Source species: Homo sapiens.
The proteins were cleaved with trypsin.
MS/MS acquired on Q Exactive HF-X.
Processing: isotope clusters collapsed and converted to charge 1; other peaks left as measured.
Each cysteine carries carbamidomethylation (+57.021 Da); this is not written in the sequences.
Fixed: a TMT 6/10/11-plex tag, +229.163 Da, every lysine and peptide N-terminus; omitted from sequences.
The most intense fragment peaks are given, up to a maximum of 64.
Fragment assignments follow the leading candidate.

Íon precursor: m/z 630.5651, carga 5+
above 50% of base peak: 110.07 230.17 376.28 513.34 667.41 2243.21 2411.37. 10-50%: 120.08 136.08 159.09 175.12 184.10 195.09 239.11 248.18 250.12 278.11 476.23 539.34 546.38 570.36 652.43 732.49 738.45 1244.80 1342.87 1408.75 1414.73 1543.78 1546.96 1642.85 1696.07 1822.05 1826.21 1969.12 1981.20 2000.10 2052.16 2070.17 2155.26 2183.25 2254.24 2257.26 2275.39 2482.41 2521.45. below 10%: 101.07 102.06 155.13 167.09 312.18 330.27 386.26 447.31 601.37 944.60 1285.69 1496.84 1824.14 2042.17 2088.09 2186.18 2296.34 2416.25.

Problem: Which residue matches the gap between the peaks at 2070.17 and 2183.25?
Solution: The gap amounts to 113.08; the matching residue is leucine or isoleucine (L/I) at residue mass 113.08.

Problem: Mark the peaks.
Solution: 102.06 Imm-E; 110.07 Imm-H; 120.08 Imm-F; 136.08 Imm-Y; 167.09 GH-CO internal; 195.09 GH internal; 230.17 tag ion; 376.28 y1; 513.34 y2; 570.36 y3; 667.41 y4; 738.45 y5; 1822.05 b9; 1969.12 b10; 2042.17 a11; 2052.16 b11-H2O; 2070.17 b11; 2155.26 a12; 2183.25 b12; 2296.34 b13; 2411.37 b14; 2482.41 b15; 2521.45 y16-NH3

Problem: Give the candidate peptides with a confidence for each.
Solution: AYFETEKKHFTILDAPGHK, firm, 99%

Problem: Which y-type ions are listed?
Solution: y1, y2, y3, y4 and y5.

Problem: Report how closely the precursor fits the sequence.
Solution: We calculate m/z 630.5651, so the error is 0.0 ppm.